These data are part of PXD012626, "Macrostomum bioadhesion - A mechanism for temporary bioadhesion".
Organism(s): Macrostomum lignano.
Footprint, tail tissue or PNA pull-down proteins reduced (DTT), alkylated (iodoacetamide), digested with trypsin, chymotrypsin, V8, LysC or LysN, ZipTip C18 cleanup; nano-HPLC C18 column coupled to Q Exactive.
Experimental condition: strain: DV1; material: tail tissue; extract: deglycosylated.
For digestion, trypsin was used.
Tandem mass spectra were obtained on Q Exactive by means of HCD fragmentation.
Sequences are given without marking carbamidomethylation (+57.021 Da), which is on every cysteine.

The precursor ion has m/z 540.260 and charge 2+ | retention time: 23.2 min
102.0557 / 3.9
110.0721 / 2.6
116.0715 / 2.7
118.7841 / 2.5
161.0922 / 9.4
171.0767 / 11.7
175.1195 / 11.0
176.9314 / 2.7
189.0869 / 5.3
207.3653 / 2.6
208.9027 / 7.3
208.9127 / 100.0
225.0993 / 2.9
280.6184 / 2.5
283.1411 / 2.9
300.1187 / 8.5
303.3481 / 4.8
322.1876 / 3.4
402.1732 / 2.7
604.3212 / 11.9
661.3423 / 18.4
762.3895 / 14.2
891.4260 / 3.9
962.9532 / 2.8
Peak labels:
* 175.1195 = y1
* 322.1876 = y2
* 604.3212 = y5
* 661.3423 = y6
* 762.3895 = y7
* 891.4260 = y8
* 189.0869 = b2
* 171.0767 = b2-H2O
* 300.1187 = b3-H2O
* 161.0922 = a2
* 283.1411 = internal-PGQ
* 102.0557 = imm E
Proposed sequence: TSETGPGQFR
Est. probability: 0.99
Lower-ranked matches: n/a
Molecular formula: C45H70N14O17; Cleavages seen: 6 of 9; Observed mass: 1078.505 Da